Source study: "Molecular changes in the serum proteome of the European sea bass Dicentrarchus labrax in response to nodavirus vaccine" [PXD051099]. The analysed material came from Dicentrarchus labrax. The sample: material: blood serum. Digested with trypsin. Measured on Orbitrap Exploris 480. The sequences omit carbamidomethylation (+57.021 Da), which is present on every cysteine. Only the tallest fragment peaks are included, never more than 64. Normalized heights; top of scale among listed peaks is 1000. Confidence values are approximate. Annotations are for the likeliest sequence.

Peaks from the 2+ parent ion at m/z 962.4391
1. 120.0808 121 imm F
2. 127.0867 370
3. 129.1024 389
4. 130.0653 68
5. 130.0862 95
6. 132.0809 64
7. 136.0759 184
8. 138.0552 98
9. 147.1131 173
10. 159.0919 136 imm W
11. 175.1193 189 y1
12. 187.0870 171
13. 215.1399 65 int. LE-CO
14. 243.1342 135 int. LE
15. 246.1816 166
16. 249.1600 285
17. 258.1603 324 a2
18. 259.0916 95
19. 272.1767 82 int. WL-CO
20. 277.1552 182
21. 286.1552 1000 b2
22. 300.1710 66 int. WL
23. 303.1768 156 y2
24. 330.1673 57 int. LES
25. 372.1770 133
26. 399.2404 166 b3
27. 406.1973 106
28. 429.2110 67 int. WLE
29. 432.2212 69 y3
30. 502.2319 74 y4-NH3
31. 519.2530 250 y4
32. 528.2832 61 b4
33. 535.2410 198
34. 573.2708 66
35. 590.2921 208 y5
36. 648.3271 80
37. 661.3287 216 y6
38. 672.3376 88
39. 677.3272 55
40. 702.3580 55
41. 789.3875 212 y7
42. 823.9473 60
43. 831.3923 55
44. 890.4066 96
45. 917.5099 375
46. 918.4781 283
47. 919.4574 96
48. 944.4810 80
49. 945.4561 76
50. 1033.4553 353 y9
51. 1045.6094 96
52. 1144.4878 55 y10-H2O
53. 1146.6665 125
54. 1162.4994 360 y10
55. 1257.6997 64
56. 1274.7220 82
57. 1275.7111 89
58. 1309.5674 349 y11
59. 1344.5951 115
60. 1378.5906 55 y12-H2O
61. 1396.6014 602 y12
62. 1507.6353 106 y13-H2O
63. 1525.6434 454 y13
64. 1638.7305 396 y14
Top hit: VWLESFEDEQAASEQR
Chance of being right: 0.99
PTMs: none | Precursor error: -0.5 ppm | Cleavages seen: 13 of 15 | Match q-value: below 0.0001 | Source protein: Complement C1q A chain (LOC127371330, A0A8C4GNB7) | Observed mass: 1922.864 Da